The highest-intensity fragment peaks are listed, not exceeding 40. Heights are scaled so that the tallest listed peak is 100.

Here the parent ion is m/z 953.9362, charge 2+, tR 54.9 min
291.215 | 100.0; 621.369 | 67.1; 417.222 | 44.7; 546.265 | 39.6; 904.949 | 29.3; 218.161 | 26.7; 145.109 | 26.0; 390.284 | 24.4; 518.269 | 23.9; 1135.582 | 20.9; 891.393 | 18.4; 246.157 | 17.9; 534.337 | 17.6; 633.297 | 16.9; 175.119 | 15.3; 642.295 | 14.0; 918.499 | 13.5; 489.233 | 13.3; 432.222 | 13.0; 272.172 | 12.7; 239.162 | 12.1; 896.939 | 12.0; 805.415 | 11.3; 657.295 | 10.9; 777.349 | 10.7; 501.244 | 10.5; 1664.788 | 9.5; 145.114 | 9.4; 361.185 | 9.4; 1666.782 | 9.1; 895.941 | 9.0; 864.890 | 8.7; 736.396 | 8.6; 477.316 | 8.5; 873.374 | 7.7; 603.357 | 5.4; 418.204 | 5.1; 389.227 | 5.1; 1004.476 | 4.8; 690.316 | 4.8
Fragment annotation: y_1 +K(itraq4) (291.215) | y_2 +V (390.284) | y_3 +S (477.316) | y_4 +G (534.337) | y_5 +S (621.369) | y_6 +D (736.396) | b_1 +(itraq4)-T (246.157) | b_3 +GN (417.222) | b_4 +E (546.265) | b_5 +S (633.297) | b_6 +G (690.316) | b_7 +S (777.349) | b_8 +N (891.393) | b_9 +L (1004.476) | y_5-18 (603.357) | y_7-98 (805.415) | y_8-98 (918.499) | b_8-18 (873.374) | a_1 (218.161) | a_3 (389.227) | a_4 (518.269) | parent-98^2+ (904.949) | tag ion (145.109)
First choice: (itraq4)-TGNESGSNLS(ph)DSGSVK(itraq4) (firm)
Modified residues: an iTRAQ 4-plex tag on the N-terminus, phosphorylation on S10 and an iTRAQ 4-plex tag on K16; Monoisotopic mass: 1905.8561 Da; Error: +0.9 ppm; Precursor neutral mass: 1905.858 Da

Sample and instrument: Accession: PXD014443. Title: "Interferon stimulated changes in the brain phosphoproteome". The sample material stems from Mus musculus. Sample conditions: material: primary astrocytes; extract: singly phosphorylated peptides; fraction: 2. Enzymatic digestion was performed using trypsin. The instrument was Q Exactive.